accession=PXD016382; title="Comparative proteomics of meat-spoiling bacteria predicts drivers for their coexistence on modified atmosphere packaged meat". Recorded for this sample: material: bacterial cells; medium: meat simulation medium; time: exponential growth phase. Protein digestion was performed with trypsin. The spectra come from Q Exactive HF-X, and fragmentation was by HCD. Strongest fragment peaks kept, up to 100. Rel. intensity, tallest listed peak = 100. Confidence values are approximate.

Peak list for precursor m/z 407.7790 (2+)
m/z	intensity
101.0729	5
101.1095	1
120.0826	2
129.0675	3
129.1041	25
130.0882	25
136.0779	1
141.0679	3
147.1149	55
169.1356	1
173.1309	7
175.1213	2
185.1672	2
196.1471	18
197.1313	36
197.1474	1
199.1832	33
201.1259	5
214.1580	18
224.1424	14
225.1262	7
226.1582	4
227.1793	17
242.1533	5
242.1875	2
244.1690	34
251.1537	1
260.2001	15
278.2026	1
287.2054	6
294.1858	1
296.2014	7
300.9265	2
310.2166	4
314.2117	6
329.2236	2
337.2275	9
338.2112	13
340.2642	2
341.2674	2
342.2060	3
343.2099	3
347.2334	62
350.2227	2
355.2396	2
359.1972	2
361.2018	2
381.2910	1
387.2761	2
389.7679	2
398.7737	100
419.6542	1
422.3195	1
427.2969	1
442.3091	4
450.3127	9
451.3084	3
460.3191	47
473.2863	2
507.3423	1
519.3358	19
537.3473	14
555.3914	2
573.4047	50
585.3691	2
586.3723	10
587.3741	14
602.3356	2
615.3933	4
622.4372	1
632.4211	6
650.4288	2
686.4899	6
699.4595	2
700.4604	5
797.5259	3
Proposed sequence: QLLLSIK
Confidence: 99%
Modified residues: none | Explained intensity: 73% | Bond coverage: 6 of 6 | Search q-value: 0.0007 | Species: Carnobacterium divergens | Stretches of unproven order: none
Matched peaks:
- 147.1149: y1
- 260.2001: y2
- 347.2334: y3
- 460.3191: y4
- 573.4047: y5
- 287.2054: y5²⁺
- 686.4899: y6
- 242.1533: b2
- 355.2396: b3
- 129.1041: y1-H2O
- 130.0882: y1-NH3
- 242.1875: y2-H2O
- 329.2236: y3-H2O
- 442.3091: y4-H2O
- 555.3914: y5-H2O
- 278.2026: y5-H2O²⁺
- 224.1424: b2-H2O
- 225.1262: b2-NH3
- 337.2275: b3-H2O
- 338.2112: b3-NH3
- 450.3127: b4-H2O
- 537.3473: b5-H2O
- 650.4288: b6-H2O
- 101.0729: a1
- 214.1580: a2
- 398.7737: prec-H2O²⁺
- 173.1309: LS-CO internal
- 199.1832: LL-CO internal
- 201.1259: LS internal
- 227.1793: LL internal
- 296.2014: LLS-H2O internal
- 314.2117: LLS internal
- 340.2642: LLL internal
- 427.2969: LLLS internal
- 101.1095: imm K